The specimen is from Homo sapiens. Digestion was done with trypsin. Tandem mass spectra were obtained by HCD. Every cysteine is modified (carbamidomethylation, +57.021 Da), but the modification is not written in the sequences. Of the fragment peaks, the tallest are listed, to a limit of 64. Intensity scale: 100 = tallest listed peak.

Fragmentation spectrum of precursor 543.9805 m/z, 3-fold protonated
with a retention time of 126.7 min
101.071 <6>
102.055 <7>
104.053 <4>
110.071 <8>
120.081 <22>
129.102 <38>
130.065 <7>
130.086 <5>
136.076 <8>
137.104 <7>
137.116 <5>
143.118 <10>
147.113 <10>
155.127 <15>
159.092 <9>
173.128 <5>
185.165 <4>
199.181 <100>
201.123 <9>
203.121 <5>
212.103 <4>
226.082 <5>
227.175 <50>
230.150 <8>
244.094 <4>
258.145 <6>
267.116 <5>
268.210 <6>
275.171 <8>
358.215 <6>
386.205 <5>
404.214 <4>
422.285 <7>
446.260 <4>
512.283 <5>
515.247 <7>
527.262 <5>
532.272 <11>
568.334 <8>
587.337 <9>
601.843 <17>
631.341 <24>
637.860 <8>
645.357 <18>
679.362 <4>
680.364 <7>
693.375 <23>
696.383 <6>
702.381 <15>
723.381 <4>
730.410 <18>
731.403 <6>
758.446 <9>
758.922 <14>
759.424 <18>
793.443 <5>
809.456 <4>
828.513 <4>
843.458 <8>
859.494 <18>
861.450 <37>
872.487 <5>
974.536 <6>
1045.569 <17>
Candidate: LLETKWTLLQEQK
Conf.: 99%
Formula: C75H124N18O22
Precursor mass error: +3.6 ppm
Share of listed intensity explained: 58%
Protein match: Keratin, type II cytoskeletal 7 (KRT7, P08729)
Location: 118-130
Precursor neutral mass: 1628.920 Da
Peak identities: 147.113 = y_1, 275.171 = y_2, 404.214 = y_3, 532.272 = y_4, 645.357 = y_5, 758.446 = y_6, 859.494 = y_7, 1045.569 = y_8, 587.337 = y_9 2+, 637.860 = y_10 2+, 702.381 = y_11 2+, 758.922 = y_12 2+, 227.175 = b_2, 872.487 = b_7, 129.102 = y_1-H2O, 130.086 = y_1-NH3, 258.145 = y_2-NH3, 386.205 = y_3-H2O, 515.247 = y_4-NH3, 693.375 = y_11-H2O 2+, 568.334 = b_5-NH3, 199.181 = a_2, 230.150 = int(TK), 101.071 = Imm-Q, 102.055 = Imm-E, 159.092 = Imm-W, 759.424 = y_12 2+ 13C